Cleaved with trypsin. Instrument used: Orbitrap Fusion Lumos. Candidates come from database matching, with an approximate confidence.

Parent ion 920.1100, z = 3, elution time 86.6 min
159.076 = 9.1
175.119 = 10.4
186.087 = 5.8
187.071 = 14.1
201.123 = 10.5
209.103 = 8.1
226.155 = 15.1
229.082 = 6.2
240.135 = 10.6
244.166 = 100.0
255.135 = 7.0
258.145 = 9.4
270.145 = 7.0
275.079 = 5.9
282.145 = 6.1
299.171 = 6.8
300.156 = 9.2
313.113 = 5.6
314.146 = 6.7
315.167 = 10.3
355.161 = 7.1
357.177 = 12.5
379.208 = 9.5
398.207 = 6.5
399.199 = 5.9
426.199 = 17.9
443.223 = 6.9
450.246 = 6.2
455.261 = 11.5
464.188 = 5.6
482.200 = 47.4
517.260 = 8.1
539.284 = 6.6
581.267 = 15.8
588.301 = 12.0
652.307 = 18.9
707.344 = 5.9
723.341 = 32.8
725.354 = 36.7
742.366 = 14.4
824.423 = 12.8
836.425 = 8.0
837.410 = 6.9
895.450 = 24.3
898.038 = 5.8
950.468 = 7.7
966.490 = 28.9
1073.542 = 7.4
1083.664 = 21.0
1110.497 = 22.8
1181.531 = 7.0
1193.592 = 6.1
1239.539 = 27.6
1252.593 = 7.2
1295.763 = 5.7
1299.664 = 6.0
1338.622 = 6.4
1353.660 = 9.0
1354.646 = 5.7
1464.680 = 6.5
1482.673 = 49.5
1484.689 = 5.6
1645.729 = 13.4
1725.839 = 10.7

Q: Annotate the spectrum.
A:
244.166	y2 +PK
517.260	y5 +SAD
588.301	y6 +A
725.354	y7 +H
824.423	y8 +V
895.450	y9 +A
966.490	y10 +A
1353.660	y13 +C[+57.0215]NL
1482.673	y14 +E
1725.839	y17 +GSV
187.071	b2 +DA
300.156	b3 +L
357.177	b4 +G
742.366	b8
226.155	y2-18
707.344	y7-18
1464.680	y14-18
282.145	b3-18
426.199	b5-18
539.284	b6-18
159.076	a2
186.087	internal NA
201.123	internal SL
209.103	internal HA
240.135	internal LGS-18
258.145	internal LGS
275.079	internal C[+57.0215]N
299.171	internal LNA
314.146	internal NAQ
315.167	internal SLN
379.208	internal AAVH

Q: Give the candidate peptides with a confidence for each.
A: DALGSLNAQYGSVEC[+57.0215]NLAAVHASADPK (prob. 99%)

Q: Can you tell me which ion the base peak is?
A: Assignment for m/z 244.166: y2, i.e. the last 2 residues (PK), charge 1+.